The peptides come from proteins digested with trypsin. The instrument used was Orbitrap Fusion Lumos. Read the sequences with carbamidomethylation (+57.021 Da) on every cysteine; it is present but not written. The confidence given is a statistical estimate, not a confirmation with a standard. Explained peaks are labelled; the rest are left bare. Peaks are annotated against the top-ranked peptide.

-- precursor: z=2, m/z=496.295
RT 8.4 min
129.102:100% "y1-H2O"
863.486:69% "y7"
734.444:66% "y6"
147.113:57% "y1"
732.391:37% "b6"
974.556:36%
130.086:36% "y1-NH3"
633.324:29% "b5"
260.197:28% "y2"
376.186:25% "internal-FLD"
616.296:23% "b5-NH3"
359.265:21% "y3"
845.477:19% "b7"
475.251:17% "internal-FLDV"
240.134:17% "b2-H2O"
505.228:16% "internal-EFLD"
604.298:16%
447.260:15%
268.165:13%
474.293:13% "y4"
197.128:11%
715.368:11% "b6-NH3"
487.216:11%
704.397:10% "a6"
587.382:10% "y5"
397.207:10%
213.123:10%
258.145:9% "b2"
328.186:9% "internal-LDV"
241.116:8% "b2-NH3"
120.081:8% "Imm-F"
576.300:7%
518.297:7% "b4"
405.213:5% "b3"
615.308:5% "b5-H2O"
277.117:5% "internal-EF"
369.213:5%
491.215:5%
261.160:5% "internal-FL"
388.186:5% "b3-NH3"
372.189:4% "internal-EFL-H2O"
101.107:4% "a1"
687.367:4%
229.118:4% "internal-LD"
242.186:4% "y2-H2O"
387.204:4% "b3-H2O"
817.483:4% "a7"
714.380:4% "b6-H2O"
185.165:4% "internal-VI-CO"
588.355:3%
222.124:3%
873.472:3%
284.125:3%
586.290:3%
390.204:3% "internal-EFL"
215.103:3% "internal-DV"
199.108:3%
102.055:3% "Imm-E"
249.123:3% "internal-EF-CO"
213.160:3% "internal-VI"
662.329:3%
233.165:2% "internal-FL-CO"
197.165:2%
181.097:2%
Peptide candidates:
* KEFLDVIK (prob. 0.99)
Mods: none
Backbone bonds with an ion: 7 of 7
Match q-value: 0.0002
Observed mass: 990.575 Da
Order not fixed by the main ion series: none